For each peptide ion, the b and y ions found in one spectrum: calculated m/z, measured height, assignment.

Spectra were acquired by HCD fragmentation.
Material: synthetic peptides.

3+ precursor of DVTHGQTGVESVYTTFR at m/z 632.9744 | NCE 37
#1 mass 175.119 h 100 id y1
#2 mass 215.103 h 5 id b2
#3 mass 322.187 h 11 id y2
#4 mass 398.683 h 8 id b8²⁺
#5 mass 423.235 h 16 id y3
#6 mass 453.209 h 8 id b4
#7 mass 510.231 h 8 id b5
#8 mass 524.283 h 41 id y4
#9 mass 638.289 h 17 id b6
#10 mass 687.346 h 92 id y5
#11 mass 739.337 h 7 id b7
#12 mass 786.414 h 18 id y6
#13 mass 796.358 h 39 id b8
#14 mass 873.446 h 35 id y7
#15 mass 1002.489 h 16 id y8
#16 mass 1024.469 h 7 id b10

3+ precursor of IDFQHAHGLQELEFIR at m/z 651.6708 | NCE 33
#1 mass 175.119 h 21 id y1
#2 mass 229.118 h 24 id b2
#3 mass 288.203 h 9 id y2
#4 mass 376.187 h 3 id b3
#5 mass 425.204 h 4 id b7²⁺
#6 mass 435.271 h 17 id y3
#7 mass 453.714 h 15 id b8²⁺
#8 mass 504.245 h 2 id b4
#9 mass 510.257 h 5 id b9²⁺
#10 mass 564.314 h 21 id y4
#11 mass 574.286 h 7 id b10²⁺
#12 mass 621.336 h 12 id y10²⁺
#13 mass 638.807 h 9 id b11²⁺
#14 mass 641.304 h 3 id b5
#15 mass 656.854 h 6 id y11²⁺
#16 mass 677.398 h 21 id y5
#17 mass 712.341 h 5 id b6
#18 mass 725.383 h 22 id y12²⁺
#19 mass 759.870 h 2 id b13²⁺
#20 mass 789.413 h 6 id y13²⁺
#21 mass 806.441 h 24 id y6
#22 mass 833.405 h 100 id b14²⁺
#23 mass 849.400 h 4 id b7
#24 mass 862.947 h 20 id y14²⁺
#25 mass 906.422 h 7 id b8
#26 mass 920.460 h 26 id y15²⁺
#27 mass 934.499 h 19 id y7
#28 mass 1019.506 h 5 id b9
#29 mass 1047.583 h 6 id y8
#30 mass 1104.605 h 19 id y9
#31 mass 1241.664 h 11 id y10
#32 mass 1312.701 h 6 id y11

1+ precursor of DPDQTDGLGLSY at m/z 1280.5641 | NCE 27
#1 mass 182.081 h 1 id y1
#2 mass 213.087 h 11 id b2
#3 mass 269.113 h 7 id y2
#4 mass 328.114 h 13 id b3
#5 mass 382.197 h 2 id y3
#6 mass 439.219 h 4 id y4
#7 mass 456.173 h 37 id b4
#8 mass 552.303 h 4 id y5
#9 mass 557.220 h 79 id b5
#10 mass 609.324 h 8 id y6
#11 mass 672.247 h 43 id b6
#12 mass 724.351 h 7 id y7
#13 mass 729.269 h 41 id b7
#14 mass 842.353 h 100 id b8
#15 mass 899.374 h 53 id b9
#16 mass 953.457 h 4 id y9
#17 mass 1012.458 h 52 id b10
#18 mass 1068.484 h 1 id y10
#19 mass 1099.490 h 17 id b11
#20 mass 1165.537 h 2 id y11

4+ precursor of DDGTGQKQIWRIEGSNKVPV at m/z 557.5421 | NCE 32
#1 mass 118.086 h 1 id y1
#2 mass 215.139 h 100 id y2
#3 mass 231.061 h 18 id b2
#4 mass 288.083 h 3 id b3
#5 mass 314.207 h 2 id y3
#6 mass 389.130 h 1 id b4
#7 mass 415.686 h 1 id b8²⁺
#8 mass 442.302 h 1 id y4
#9 mass 549.817 h 1 id y10²⁺
#10 mass 551.986 h 1 id y14³⁺
#11 mass 574.210 h 1 id b6
#12 mass 613.679 h 2 id y16³⁺
#13 mass 642.857 h 4 id y11²⁺
#14 mass 647.362 h 2 id y17³⁺
#15 mass 666.369 h 3 id y18³⁺
#16 mass 671.676 h 2 id b18³⁺
#17 mass 699.399 h 2 id y12²⁺
#18 mass 700.399 h 1 id y7
#19 mass 702.305 h 1 id b7
#20 mass 704.711 h 1 id y19³⁺
#21 mass 763.428 h 2 id y13²⁺
#22 mass 792.892 h 1 id b14²⁺
#23 mass 830.364 h 2 id b8
#24 mass 836.408 h 1 id b15²⁺
#25 mass 957.477 h 1 id b17²⁺

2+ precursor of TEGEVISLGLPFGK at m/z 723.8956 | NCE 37
#1 mass 147.113 h 11 id y1
#2 mass 204.134 h 20 id y2
#3 mass 231.098 h 38 id b2
#4 mass 288.119 h 15 id b3
#5 mass 351.203 h 11 id y3
#6 mass 417.162 h 19 id b4
#7 mass 448.255 h 100 id y4
#8 mass 561.340 h 6 id y5
#9 mass 618.361 h 15 id y6
#10 mass 731.445 h 5 id y7
#11 mass 818.477 h 16 id y8
#12 mass 931.561 h 10 id y9
#13 mass 1216.694 h 6 id y12

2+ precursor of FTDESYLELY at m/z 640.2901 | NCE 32
#1 mass 182.081 h 100 id y1
#2 mass 249.123 h 8 id b2
#3 mass 295.165 h 45 id y2
#4 mass 364.150 h 8 id b3
#5 mass 580.225 h 7 id b5
#6 mass 743.288 h 10 id b6
#7 mass 856.372 h 11 id b7
#8 mass 985.415 h 7 id b8

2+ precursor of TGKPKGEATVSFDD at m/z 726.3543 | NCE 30
#1 mass 134.045 h 7 id y1
#2 mass 159.076 h 4 id b2
#3 mass 249.072 h 100 id y2
#4 mass 287.171 h 22 id b3
#5 mass 384.224 h 5 id b4
#6 mass 396.140 h 43 id y3
#7 mass 435.738 h 13 id b9²⁺
#8 mass 483.172 h 34 id y4
#9 mass 485.272 h 29 id b10²⁺
#10 mass 512.319 h 6 id b5
#11 mass 528.788 h 38 id b11²⁺
#12 mass 569.341 h 4 id b6
#13 mass 582.241 h 7 id y5
#14 mass 602.322 h 22 id b12²⁺
#15 mass 647.320 h 6 id y12²⁺
#16 mass 659.836 h 65 id b13²⁺
#17 mass 698.383 h 11 id b7
#18 mass 769.420 h 19 id b8
#19 mass 870.468 h 32 id b9
#20 mass 969.536 h 92 id b10
#21 mass 1056.568 h 53 id b11
#22 mass 1165.537 h 34 id y11
#23 mass 1203.637 h 15 id b12

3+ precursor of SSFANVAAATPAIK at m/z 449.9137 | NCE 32
#1 mass 147.113 h 25 id y1
#2 mass 175.071 h 25 id b2
#3 mass 214.647 h 2 id y4²⁺
#4 mass 260.197 h 13 id y2
#5 mass 322.140 h 10 id b3
#6 mass 331.234 h 4 id y3
#7 mass 393.177 h 7 id b4
#8 mass 428.287 h 40 id y4
#9 mass 507.220 h 23 id b5
#10 mass 529.334 h 4 id y5
#11 mass 600.372 h 4 id y6
#12 mass 606.288 h 26 id b6
#13 mass 671.409 h 100 id y7
#14 mass 742.446 h 4 id y8

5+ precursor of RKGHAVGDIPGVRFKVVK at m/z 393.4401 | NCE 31
#1 mass 147.113 h 18 id y1
#2 mass 173.128 h 1 id y3²⁺
#3 mass 240.146 h 4 id b4²⁺
#4 mass 246.181 h 10 id y2
#5 mass 274.484 h 2 id b8³⁺
#6 mass 275.664 h 17 id b5²⁺
#7 mass 285.203 h 1 id b2
#8 mass 325.198 h 17 id b6²⁺
#9 mass 342.225 h 1 id b3
#10 mass 343.890 h 19 id y9³⁺
#11 mass 345.250 h 2 id y3
#12 mass 353.709 h 8 id b7²⁺
#13 mass 411.222 h 100 id b8²⁺
#14 mass 438.295 h 2 id y7²⁺
#15 mass 466.806 h 18 id y8²⁺
#16 mass 467.764 h 5 id b9²⁺
#17 mass 479.284 h 5 id b4
#18 mass 515.332 h 31 id y9²⁺
#19 mass 550.321 h 4 id b5
#20 mass 571.874 h 1 id y10²⁺
#21 mass 620.413 h 1 id y5
#22 mass 629.388 h 1 id y11²⁺
#23 mass 649.389 h 1 id b6
#24 mass 657.898 h 1 id y12²⁺
#25 mass 706.411 h 1 id b7
#26 mass 821.438 h 4 id b8
#27 mass 875.583 h 1 id y7
#28 mass 932.604 h 1 id y8